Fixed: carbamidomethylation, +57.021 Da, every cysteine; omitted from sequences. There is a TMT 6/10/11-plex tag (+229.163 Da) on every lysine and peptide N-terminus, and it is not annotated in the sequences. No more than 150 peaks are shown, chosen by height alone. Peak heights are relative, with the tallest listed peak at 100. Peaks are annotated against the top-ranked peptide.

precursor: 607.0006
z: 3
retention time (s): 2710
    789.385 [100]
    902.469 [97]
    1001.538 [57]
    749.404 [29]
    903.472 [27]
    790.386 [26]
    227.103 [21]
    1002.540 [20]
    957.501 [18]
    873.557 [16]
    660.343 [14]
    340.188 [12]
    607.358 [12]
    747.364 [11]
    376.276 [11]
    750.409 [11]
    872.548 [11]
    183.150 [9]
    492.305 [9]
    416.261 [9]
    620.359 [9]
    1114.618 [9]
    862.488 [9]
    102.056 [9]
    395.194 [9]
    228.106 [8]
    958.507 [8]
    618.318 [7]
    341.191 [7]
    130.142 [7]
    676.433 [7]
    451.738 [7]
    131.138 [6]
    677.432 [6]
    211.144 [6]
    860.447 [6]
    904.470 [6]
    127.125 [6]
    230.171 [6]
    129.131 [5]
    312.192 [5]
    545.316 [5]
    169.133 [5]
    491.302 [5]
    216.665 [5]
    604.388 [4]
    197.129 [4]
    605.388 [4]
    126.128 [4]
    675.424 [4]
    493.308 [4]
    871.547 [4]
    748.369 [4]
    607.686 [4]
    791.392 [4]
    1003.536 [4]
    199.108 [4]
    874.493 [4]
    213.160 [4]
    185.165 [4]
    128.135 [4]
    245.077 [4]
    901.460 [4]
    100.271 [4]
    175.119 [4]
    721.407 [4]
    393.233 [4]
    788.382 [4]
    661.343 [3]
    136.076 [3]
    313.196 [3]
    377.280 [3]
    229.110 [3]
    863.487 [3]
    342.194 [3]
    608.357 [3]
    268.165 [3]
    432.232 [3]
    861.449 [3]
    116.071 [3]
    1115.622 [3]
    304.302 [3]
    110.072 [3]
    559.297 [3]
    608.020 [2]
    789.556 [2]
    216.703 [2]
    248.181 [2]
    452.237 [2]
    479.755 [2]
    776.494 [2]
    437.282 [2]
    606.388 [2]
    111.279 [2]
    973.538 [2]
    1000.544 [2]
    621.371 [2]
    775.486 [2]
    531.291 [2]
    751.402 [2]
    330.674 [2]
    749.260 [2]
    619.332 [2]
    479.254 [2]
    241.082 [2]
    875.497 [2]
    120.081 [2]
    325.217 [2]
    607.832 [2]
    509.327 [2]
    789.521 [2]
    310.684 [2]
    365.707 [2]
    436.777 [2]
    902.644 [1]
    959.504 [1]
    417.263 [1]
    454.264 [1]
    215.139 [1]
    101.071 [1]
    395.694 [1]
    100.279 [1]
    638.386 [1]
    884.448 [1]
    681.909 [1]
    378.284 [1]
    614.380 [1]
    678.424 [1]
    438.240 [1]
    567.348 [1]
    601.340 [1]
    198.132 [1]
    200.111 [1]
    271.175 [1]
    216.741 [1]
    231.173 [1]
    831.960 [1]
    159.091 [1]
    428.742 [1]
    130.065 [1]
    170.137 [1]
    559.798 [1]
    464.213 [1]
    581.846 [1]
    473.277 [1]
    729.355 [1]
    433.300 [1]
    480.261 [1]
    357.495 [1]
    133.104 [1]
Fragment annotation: 175.119 [y1+ +R], 416.261 [y4+ +GAL], 531.291 [y5+ +D], 618.318 [y6+ +S], 747.364 [y7+ +E], 860.447 [y8+ +L], 957.501 [y9+ +P], 479.254 [y9++], 393.233 [b1+ +Y], 492.305 [b2+ +V], 620.359 [b3+ +Q], 749.404 [b4+ +E], 862.488 [b5+ +L], 271.175 [y2-NH3+], 729.355 [y7-H2O+], 721.407 [a4+], 101.071 [Imm-Q], 102.056 [Imm-E], 136.076 [Imm-Y], 230.171 [cleaved tag], 126.128 [reporter], 127.125 [reporter], 128.135 [reporter], 129.131 [reporter], 130.142 [reporter], 131.138 [reporter], 231.173 [cleaved tag isotope], 417.263 [y4+ isotope], 479.755 [y9++ isotope], 480.261 [y9++ 2nd isotope], 493.308 [b2+ isotope], 748.369 [y7+ isotope], 750.409 [b4+ isotope], 861.449 [y8+ isotope], 863.487 [b5+ isotope], 958.507 [y9+ isotope], 959.504 [y9+ 2nd isotope]
Top candidate: YVQELPLESDGALR
Estimated probability: 99%
Mods: only the fixed ones | Monoisotopic mass: 1817.9726 Da | Error: +4.0 ppm | Matched intensity: 23% | Backbone bonds with an ion: 11 of 13 | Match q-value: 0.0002 | Neutral mass: 1817.980 Da | Residues whose order the peaks leave open: G11-L13

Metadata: This one is from Rattus norvegicus. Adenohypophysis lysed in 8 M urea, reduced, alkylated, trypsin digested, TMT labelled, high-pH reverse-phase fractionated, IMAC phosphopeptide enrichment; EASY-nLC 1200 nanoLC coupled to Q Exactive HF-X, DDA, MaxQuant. Sample details: material: adenohypophysis; multiplexed conditions: negative control and GnRH (gonadorelin) treated. Cleavage enzyme: trypsin. The method of fragmentation was HCD.